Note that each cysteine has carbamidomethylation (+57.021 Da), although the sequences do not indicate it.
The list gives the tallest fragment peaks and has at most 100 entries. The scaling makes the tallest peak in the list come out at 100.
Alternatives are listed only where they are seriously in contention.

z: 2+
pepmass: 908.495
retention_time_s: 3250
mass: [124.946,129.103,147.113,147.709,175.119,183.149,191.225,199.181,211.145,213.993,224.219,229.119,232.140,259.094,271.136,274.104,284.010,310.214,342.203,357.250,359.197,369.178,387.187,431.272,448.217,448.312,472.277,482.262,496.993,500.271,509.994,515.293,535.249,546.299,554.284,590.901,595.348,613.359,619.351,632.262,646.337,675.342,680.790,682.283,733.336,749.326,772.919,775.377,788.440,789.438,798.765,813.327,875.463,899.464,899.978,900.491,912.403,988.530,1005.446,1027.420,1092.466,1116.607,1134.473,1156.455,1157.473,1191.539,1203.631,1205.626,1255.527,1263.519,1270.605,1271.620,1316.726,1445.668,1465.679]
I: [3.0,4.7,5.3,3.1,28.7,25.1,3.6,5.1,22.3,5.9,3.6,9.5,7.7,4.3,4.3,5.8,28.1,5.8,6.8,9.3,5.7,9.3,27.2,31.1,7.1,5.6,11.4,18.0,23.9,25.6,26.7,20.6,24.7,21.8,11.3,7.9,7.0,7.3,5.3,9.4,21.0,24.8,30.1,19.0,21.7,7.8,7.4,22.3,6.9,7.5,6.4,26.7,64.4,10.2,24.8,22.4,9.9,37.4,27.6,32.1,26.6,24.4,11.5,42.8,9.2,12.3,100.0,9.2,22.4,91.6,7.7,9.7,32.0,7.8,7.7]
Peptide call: LGTDLLSQLSLEDQKR [secure, 99%]
Chemical formula: C77H134N22O28
Calculated mass: 1814.9738 Da
Share of listed intensity explained: 39%
Taxon: Homo sapiens
Neutral mass: 1814.975 Da
Residues whose order the peaks leave open: L1-T3, Q14-K15
Interpreted peaks: 175.12 [y1]; 274.10 [int(GTD)]; 342.20 [int(DLL)]; 369.18 [b4-18]; 387.19 [b4]; 431.27 [y3]; 472.28 [a5]; 482.26 [b5-18]; 500.27 [b5]; 546.30 [y4]; 595.35 [b6-18]; 613.36 [b6]; 675.34 [y5]; 772.92 [y13^2+]; 788.44 [y6]; 875.46 [y7]; 899.98 [parent-17^2+]; 988.53 [y8]; 1116.61 [y9]; 1203.63 [y10]; 1316.73 [y11]

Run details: Organism(s): Homo sapiens. Frag. method: HCD.